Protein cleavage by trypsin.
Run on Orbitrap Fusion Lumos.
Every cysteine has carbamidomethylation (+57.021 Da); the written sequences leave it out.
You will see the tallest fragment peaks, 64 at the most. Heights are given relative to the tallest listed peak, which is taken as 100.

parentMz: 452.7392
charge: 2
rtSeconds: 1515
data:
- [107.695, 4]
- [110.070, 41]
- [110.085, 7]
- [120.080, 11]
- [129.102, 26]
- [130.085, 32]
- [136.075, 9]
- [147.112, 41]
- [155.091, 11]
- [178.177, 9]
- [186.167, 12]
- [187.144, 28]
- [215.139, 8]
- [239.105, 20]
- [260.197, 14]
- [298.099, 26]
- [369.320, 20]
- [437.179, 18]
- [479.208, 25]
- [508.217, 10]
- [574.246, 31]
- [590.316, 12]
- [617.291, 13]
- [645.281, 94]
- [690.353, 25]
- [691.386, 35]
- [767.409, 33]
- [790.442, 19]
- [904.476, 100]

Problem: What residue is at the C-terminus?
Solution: Lysine (K).

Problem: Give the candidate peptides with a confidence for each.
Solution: HCYLALK
Estimated probability: 98%
Next best: none

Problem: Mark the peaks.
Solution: y1 = 147.112; y2 = 260.197; y6 = 767.409; b2 = 298.099; b4 = 574.246; b5 = 645.281; y1-H2O = 129.102; y1-NH3 = 130.085; a5 = 617.291; p = 904.476; immonium H = 110.070; immonium Y = 136.075

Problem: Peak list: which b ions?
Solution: b2, b4 and b5.

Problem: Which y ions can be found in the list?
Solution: y1, y2 and y6.